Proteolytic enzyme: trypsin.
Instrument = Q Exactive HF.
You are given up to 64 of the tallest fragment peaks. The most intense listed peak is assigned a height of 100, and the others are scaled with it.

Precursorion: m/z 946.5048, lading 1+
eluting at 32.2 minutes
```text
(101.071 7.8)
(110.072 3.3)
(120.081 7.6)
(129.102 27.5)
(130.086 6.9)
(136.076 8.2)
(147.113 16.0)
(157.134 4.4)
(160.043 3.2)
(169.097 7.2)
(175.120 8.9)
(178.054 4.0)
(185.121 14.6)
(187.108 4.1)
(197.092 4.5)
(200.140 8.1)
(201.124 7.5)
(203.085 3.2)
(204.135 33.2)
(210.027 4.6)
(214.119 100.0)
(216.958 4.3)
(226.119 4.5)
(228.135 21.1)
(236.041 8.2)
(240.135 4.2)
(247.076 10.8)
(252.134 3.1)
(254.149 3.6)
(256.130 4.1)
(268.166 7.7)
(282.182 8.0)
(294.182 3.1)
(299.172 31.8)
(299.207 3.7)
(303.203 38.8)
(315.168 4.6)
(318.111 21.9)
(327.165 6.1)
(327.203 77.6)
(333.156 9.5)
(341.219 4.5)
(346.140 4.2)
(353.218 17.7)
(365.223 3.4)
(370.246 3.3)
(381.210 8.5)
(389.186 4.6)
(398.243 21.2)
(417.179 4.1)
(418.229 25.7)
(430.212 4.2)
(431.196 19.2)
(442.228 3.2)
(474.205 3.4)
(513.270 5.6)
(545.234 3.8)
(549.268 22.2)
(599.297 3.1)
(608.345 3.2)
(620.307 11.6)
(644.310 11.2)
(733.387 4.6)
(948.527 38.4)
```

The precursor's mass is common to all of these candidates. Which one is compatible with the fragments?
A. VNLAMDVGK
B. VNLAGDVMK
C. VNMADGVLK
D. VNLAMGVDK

A

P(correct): 99%
Assignments: y(1)-H2O 129.10, y(1) 147.11, int NL-CO 200.14, int AM 203.09, y(2) 204.14, b(2) 214.12, int NL 228.14, int MD 247.08, int NLA 299.17, a(3) 299.21, y(3) 303.20, int AMD 318.11, b(3) 327.20, a(4) 370.25, b(4)-NH3 381.21, b(4) 398.24, int AMDV 417.18, y(4) 418.23, int NLAM 430.21, int LAMD 431.20, y(5) 549.27, y(6) 620.31, b(6) 644.31, y(7) 733.39